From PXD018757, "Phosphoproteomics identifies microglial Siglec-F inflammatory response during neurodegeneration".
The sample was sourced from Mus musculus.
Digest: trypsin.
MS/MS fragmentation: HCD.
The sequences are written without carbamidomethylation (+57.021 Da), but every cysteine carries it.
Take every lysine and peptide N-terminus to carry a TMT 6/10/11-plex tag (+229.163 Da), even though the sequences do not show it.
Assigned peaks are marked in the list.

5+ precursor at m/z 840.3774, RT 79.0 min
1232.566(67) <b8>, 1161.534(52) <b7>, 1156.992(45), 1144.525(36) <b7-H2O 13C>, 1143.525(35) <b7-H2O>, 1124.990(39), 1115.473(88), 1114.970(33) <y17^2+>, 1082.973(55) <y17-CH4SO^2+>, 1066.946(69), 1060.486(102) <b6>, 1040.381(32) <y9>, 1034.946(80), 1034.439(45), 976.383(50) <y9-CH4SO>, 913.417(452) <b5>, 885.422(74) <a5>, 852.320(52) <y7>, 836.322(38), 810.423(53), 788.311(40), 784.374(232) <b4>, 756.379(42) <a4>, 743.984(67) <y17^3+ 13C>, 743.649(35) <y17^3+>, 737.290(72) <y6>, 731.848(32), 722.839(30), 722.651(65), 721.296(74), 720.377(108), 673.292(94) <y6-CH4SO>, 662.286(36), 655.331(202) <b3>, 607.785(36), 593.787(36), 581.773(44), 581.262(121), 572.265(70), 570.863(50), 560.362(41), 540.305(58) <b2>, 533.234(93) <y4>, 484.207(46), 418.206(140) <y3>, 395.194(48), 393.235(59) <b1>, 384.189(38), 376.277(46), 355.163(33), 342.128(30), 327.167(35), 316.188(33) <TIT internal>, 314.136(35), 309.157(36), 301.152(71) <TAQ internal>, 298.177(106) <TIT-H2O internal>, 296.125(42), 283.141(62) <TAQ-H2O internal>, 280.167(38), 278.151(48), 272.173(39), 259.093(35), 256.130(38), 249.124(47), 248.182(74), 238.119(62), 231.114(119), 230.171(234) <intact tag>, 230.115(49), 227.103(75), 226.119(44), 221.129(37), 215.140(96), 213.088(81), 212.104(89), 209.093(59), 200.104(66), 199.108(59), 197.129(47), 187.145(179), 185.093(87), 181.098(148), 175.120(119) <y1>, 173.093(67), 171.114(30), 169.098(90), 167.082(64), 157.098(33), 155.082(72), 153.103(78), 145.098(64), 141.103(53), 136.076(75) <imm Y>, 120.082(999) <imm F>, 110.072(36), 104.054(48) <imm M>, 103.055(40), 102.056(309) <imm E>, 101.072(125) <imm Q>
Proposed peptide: YFDEEFTAQTITIT(ph)PPEKYDDDGMDGM(ox)DNER
Match confidence: weak, 55%
Lower-ranked matches: YFDEEFTAQT(ph)ITITPPEKYDDDGMDGM(ox)DNER (very weak, 15%); YFDEEFTAQT(ph)ITITPPEKYDDDGM(ox)DGMDNER (very weak, 10%); YFDEEFTAQTIT(ph)ITPPEKYDDDGMDGM(ox)DNER (very weak, 10%)
Localization is not certain.
Observed mass: 4196.851 Da